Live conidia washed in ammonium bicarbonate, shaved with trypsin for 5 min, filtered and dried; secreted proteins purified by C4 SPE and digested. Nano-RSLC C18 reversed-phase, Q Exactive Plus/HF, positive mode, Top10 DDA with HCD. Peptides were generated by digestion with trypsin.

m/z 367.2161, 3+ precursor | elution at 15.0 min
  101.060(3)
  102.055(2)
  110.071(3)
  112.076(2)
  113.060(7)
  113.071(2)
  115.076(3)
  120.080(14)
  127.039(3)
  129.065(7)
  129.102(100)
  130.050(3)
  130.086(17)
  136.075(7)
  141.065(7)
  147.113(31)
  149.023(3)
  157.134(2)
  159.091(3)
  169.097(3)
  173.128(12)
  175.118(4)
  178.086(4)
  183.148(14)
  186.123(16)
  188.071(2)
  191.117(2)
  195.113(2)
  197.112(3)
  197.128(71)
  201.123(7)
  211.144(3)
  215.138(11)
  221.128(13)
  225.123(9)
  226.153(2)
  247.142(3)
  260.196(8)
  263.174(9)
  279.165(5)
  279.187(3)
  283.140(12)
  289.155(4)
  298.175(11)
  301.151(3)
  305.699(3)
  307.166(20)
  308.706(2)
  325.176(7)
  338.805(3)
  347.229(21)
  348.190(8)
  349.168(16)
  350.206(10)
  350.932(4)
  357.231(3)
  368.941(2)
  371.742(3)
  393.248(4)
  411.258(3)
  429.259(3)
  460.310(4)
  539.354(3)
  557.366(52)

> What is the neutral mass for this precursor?
1098.626 Da, where the mass equals 3 times (m/z − 1.00728).

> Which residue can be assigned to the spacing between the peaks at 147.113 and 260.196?
Peak-to-peak difference 113.083; matches leucine or isoleucine (L/I), residue mass 113.084.

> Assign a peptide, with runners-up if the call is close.
#1 ELDGKPISLK	99%

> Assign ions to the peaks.
m/z 102.06: a1
m/z 129.10: y1-H2O
m/z 130.09: y1-NH3
m/z 147.11: y1
m/z 215.14: a2
m/z 225.12: b2-H2O
m/z 260.20: y2
m/z 279.19: y5^2+
m/z 298.18: internal PIS
m/z 301.15: internal DGK
m/z 347.23: y3
m/z 371.74: y7^2+
m/z 411.26: internal PISL
m/z 429.26: y8^2+
m/z 460.31: y4
m/z 539.35: y5-H2O
m/z 557.37: y5